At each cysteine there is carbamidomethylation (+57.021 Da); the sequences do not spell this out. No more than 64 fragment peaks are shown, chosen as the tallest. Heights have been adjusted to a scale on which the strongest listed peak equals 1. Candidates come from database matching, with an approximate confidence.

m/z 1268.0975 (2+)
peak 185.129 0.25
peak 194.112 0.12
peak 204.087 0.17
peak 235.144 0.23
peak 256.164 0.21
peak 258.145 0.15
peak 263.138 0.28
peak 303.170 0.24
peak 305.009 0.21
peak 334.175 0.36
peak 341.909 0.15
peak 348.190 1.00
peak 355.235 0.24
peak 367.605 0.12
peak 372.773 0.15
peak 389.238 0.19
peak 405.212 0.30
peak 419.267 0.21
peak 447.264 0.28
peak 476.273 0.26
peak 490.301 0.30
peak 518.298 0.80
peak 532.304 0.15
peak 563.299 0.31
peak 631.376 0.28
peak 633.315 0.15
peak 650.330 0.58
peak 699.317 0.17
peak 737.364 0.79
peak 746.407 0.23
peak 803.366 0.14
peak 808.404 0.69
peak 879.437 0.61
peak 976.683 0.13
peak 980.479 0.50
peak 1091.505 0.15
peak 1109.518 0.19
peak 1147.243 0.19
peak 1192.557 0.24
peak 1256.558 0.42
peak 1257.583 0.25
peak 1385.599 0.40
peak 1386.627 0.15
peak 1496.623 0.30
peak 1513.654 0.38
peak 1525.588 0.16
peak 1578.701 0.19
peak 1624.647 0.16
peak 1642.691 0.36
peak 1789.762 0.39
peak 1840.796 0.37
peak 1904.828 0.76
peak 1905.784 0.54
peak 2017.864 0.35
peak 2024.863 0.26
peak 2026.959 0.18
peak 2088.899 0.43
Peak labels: no ion series assigned
Rank 1: no reliable match
Measured neutral mass: 2534.180 Da

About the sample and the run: Proteolysis: trypsin. Spectra were recorded on Q Exactive HF-X using HCD fragmentation.